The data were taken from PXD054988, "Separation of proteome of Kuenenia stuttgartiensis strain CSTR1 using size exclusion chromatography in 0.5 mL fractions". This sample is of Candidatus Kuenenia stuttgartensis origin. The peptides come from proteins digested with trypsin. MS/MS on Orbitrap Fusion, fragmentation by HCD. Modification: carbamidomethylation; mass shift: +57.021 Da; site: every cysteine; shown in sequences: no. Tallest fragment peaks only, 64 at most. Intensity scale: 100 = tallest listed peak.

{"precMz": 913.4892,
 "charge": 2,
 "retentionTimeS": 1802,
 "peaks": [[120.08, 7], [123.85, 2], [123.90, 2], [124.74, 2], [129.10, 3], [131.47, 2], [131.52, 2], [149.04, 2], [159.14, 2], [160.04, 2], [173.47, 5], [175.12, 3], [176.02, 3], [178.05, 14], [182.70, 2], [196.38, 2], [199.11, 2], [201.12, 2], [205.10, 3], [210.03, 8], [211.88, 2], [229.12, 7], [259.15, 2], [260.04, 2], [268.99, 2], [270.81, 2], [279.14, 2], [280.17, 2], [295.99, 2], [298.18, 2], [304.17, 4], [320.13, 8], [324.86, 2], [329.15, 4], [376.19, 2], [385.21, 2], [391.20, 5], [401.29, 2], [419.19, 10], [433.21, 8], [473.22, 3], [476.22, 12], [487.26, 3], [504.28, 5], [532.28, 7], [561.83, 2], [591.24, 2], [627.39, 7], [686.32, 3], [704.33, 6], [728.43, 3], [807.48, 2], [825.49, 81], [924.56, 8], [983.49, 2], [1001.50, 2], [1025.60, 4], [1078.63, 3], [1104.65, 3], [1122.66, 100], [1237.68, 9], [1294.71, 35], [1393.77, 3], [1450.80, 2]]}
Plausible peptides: {"IDFGVGDPTVPTPEIIR": "99%"}
Chemical formula: C83H132N20O26; Mass error: +0.9 ppm; Intensity explained: 78%; Bonds covered: 13 of 16; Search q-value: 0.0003; Precursor neutral mass: 1824.964 Da; Order not shown by the fragments: I1-D2, P13-E14
Explained peaks: 120.08 imm. F | 175.12 y1 | 199.11 internal PT | 201.12 a2 | 205.10 internal FG | 229.12 b2 | 280.17 internal PTV-H2O | 298.18 internal PTV | 304.17 internal FGV | 320.13 internal DFG | 329.15 internal GVGD | 376.19 b3 | 401.29 y3 | 419.19 internal DFGV | 433.21 b4 | 504.28 a5 | 532.28 b5 | 561.83 y10++ | 627.39 y5 | 686.32 b7-H2O | 704.33 b7 | 728.43 y6 | 807.48 y7-H2O | 825.49 y7 | 924.56 y8 | 983.49 b10-H2O | 1001.50 b10 | 1025.60 y9 | 1104.65 y10-H2O | 1122.66 y10 | 1237.68 y11 | 1294.71 y12 | 1393.77 y13 | 1450.80 y14